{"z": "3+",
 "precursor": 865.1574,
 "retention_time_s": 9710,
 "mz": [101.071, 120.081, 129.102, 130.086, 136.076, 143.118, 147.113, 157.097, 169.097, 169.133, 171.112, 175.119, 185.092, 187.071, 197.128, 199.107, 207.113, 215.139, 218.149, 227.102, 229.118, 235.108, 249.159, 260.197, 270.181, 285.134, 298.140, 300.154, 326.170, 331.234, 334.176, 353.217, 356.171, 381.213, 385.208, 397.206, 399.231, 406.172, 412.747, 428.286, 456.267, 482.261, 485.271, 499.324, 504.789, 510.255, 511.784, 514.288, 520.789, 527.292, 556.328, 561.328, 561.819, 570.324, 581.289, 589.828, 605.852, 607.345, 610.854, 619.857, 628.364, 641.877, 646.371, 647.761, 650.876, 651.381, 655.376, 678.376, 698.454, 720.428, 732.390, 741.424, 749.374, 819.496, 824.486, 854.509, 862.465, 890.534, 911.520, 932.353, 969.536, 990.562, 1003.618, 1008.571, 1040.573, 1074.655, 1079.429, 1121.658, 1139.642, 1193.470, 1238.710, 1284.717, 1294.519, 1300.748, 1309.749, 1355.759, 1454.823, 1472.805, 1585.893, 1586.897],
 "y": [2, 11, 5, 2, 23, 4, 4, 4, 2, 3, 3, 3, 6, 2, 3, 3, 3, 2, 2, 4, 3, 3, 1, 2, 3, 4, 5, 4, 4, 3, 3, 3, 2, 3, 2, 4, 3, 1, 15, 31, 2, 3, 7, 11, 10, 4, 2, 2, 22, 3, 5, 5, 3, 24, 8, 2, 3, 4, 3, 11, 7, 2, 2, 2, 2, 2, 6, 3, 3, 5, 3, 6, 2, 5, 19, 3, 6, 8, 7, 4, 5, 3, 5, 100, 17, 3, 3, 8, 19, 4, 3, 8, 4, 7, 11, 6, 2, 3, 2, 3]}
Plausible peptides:
1. NKGVQTLLDAVVAYLPSPVEAPAIK (confidence 99%)
Modifications: none
Chemical formula: C119H197N29O35
Calculated mass: 2592.4527 Da
Matched intensity: 80%
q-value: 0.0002
Marked peaks: y1+ at 147.113 | y2+ at 260.197 | y3+ at 331.234 | y4+ at 428.286 | y5+ at 499.324 | y6+ at 628.364 | y8+ at 824.486 | y8++ at 412.747 | y9+ at 911.520 | y9++ at 456.267 | y10+ at 1008.571 | y10++ at 504.789 | y11+ at 1121.658 | y11++ at 561.328 | y12+ at 1284.717 | y13+ at 1355.759 | y13++ at 678.376 | y14+ at 1454.823 | b4+ at 399.231 | b5+ at 527.292 | b7+ at 741.424 | b8+ at 854.509 | b9+ at 969.536 | b9++ at 485.271 | b10+ at 1040.573 | b10++ at 520.789 | b11+ at 1139.642 | b11++ at 570.324 | b12+ at 1238.710 | b12++ at 619.857 | b13+ at 1309.749 | b13++ at 655.376 | b14+ at 1472.805 | b15+ at 1585.893 | y1-H2O+ at 129.102 | y1-NH3+ at 130.086 | y10-H2O+ at 990.562 | b10-H2O++ at 511.784 | b12-H2O++ at 610.854 | b13-H2O++ at 646.371 | AV-CO internal at 143.118 | GV internal at 157.097 | AP internal at 169.097 | PV-CO internal at 169.133 | AV internal at 171.112 | PS internal at 185.092 | DA internal at 187.071 | PV internal at 197.128 | AY-CO internal at 207.113 | TL internal at 215.139 | LD internal at 229.118 | AY internal at 235.108 | AVV internal at 270.181 | EAP internal at 298.140 | LDA internal at 300.154 | PVE internal at 326.170 | VAY internal at 334.176 | APAI internal at 353.217 | PSPV internal at 381.213 | DAVV internal at 385.208 | PVEA internal at 397.206 | PSPVE internal at 510.255 | PSPVEA internal at 581.289 | imm Q at 101.071 | imm Y at 136.076 | b15+ iso1 at 1586.897

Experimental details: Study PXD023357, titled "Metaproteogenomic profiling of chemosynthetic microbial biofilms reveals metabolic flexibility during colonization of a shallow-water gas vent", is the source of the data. Conditions of this sample: organism: microbial mat metagenome (Epsilon- and Gammaproteobacteria); material: filamentous microbial biofilm; setting: shallow-water marine gas vent, about 3 m depth; extract: total protein, Laemmli buffer and urea, in-gel trypsin digest; method: label-free nanoLC-MS/MS, C18, Q Exactive HF, data-dependent acquisition. Protease used: trypsin.